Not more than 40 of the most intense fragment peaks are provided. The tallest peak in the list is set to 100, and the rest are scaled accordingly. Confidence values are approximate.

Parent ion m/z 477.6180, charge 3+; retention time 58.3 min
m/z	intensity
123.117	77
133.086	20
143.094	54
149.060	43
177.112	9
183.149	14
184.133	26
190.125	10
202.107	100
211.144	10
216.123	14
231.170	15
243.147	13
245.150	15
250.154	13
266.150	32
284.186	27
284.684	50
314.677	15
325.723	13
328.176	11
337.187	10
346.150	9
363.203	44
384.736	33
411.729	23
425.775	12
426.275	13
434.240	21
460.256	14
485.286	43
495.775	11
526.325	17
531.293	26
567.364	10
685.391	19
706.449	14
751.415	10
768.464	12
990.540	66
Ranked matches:
* APAPPPPPPPAPIIV, high, 85%
Modified residues: none
Calculated monoisotopic mass: 1429.8333 Da
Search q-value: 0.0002
Protein match: HMA domain-containing protein (LOC112277339, A0A2K1IEU8)
Location: 114-128
Species: Physcomitrium patens
Observed mass: 1429.832 Da
Residues the ladder does not order: A1-P4, P9-A11, P12-I13, I14-V15
Assigned peaks: 231.170 (y2), 337.187 (b4), 434.240 (b5), 531.293 (b6), 706.449 (y7), 990.540 (b11)

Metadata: In terms of species, the sample is from Physcomitrium patens. No protease step here; the peptides were measured undigested. Fragment spectra were generated by HCD and measured on Q Exactive HF.